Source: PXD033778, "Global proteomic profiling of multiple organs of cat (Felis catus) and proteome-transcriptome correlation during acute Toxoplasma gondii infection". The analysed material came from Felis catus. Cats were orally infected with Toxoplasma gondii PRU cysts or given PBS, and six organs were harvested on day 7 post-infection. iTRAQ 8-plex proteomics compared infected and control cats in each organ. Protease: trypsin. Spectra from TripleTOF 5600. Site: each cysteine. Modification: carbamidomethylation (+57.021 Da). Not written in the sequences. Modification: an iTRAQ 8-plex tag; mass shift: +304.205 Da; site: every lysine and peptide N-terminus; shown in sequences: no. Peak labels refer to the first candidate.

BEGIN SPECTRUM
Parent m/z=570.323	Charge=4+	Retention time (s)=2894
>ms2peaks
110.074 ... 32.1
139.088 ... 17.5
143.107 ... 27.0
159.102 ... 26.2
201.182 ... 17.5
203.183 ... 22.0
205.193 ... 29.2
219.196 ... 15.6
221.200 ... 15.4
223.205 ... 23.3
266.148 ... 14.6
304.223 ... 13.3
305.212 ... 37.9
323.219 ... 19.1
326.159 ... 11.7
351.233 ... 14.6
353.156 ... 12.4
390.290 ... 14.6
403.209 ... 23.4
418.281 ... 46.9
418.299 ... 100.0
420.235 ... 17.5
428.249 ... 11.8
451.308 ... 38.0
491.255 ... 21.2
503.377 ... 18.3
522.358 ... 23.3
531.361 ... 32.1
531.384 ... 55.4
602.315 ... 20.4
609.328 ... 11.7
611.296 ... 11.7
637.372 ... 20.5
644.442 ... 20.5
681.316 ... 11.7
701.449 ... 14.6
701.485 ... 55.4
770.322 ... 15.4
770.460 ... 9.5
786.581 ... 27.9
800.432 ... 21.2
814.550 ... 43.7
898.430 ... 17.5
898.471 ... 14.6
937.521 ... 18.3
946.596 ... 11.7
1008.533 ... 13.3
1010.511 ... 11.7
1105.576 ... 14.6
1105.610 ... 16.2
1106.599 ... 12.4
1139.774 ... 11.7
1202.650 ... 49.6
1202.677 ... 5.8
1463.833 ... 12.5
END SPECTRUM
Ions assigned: 522.36 [y2], 637.37 [y3], 800.43 [y4], 937.52 [y5], 1008.53 [y6], 1105.61 [y7], 1202.65 [y8], 418.30 [b1], 531.38 [b2], 701.49 [b4], 503.38 [a2], 266.15 [internal PPA], 403.21 [internal PPAH], 110.07 [imm H], 305.21 [tag ion]
Proposed peptide: LILGLMMPPAHYDAK
Confidence: very strong, 99%
Modifications: only the fixed ones
Molecular formula: C91[13C]14H172N24[15N]2O25S2
Bonds covered: 10 of 14
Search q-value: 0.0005
Precursor neutral mass: 2277.263 Da
Residues whose order the peaks leave open: L3-G4, L5-M7, A14-K15